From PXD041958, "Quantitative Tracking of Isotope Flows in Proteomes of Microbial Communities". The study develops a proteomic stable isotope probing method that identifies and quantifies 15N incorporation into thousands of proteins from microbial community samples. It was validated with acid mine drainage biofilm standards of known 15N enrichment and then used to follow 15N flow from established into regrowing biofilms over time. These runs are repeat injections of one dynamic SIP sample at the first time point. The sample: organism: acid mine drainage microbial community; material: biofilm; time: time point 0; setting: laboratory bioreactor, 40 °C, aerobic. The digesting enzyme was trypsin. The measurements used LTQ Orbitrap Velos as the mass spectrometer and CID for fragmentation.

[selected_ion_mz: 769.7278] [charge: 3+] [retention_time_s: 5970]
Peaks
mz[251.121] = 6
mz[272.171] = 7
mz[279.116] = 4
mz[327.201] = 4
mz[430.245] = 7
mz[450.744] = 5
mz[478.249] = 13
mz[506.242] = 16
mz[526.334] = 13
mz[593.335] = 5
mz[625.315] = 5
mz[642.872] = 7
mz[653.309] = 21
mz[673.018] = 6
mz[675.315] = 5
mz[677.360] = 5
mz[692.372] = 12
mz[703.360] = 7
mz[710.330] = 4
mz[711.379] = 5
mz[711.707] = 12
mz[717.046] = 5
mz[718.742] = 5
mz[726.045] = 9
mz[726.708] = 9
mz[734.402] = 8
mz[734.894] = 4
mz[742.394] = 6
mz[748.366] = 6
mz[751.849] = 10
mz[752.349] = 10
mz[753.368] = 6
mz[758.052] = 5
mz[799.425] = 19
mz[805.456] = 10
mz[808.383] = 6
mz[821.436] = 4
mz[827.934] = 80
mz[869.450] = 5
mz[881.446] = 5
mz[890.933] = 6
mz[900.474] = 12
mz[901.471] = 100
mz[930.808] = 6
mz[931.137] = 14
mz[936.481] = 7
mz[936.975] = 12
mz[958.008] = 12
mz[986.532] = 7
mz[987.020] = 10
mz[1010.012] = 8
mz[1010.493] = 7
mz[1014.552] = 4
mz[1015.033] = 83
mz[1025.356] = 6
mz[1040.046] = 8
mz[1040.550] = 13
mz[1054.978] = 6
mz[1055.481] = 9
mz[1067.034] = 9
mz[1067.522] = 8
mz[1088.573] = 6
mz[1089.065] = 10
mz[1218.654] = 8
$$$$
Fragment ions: 900.474: y7, 450.744: y7++, 742.394: y12++, 799.425: y14++, 827.934: y15++, 901.471: y16++, 958.008: y17++, 986.532: y18++, 1015.033: y19++, 1088.573: y20++, 726.045: y20+++, 279.116: b2, 506.242: b5, 653.309: b6, 710.330: b7, 1067.034: b20++, 251.121: a2, 478.249: a5, 625.315: a6, 1089.065: y20++ iso1
Proposed peptide: MFGGLFGGGDIEILPQ(deam)ELKER
P(correct): 90%
Modified residues: deamidation on Q16
Formula: C104H163N25O32S
Calculated monoisotopic mass: 2306.1617 Da
Precursor mass error: -0.0 ppm
Measured neutral mass: 2306.162 Da
Order taken from the database: D10-L14, P15-E20